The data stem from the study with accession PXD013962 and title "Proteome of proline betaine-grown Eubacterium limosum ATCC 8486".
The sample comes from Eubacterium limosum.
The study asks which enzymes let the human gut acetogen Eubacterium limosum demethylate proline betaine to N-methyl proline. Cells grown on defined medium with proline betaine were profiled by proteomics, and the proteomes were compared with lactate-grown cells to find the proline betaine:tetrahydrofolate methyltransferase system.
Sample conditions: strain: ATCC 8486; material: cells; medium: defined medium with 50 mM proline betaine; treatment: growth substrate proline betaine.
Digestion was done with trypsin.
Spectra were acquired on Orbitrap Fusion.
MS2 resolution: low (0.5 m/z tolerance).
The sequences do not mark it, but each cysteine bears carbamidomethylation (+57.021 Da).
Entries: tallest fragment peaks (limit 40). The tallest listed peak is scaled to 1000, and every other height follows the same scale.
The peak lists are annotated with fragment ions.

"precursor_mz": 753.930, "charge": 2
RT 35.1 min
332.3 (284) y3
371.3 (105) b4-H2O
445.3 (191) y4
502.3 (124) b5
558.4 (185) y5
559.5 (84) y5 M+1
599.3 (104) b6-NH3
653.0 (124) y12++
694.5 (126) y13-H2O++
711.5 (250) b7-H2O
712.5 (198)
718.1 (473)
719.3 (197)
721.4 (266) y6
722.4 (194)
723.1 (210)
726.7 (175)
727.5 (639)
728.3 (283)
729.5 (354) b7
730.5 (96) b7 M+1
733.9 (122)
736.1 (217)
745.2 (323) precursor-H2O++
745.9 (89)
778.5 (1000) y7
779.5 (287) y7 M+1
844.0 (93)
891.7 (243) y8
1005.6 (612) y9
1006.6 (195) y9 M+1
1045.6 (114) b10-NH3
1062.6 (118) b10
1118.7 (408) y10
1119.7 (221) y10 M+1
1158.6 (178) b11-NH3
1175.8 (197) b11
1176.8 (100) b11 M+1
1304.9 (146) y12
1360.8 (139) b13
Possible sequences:
1. TTSVINLGYLLGQK (prob. 0.99)
PTMs: none
Theoretical neutral mass: 1505.8453 Da
Intensity explained: 69%
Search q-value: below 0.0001
Neutral mass: 1505.845 Da
Order taken from the database: S3-V4, G12-Q13